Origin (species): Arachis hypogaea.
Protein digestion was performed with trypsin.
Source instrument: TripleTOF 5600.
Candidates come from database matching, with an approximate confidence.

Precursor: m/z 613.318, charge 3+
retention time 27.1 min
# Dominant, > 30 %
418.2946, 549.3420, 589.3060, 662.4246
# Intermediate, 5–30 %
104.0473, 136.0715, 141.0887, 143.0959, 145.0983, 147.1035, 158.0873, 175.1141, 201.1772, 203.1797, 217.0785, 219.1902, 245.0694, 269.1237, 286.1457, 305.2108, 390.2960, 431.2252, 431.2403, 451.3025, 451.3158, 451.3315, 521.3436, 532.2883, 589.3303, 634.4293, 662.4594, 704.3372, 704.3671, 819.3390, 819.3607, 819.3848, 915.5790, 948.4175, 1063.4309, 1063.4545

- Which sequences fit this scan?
  1. (itraq8)-IMLIDEDDGTGAQR [0.99]

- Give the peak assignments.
  y4 431.2403 | y5 532.2883 | y6 589.3060 | y7 704.3372 | y8 819.3607 | y9 948.4175 | y10 1063.4309 | b1 418.2946 | b2 549.3420 | b3 662.4246 | y2-NH3 286.1457 | a1 390.2960 | a2 521.3436 | a3 634.4293

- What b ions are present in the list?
  b1, b2 and b3.

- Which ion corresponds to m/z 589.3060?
  m/z 589.3060 corresponds to y6, i.e. the last 6 residues (GTGAQR), charge 1+.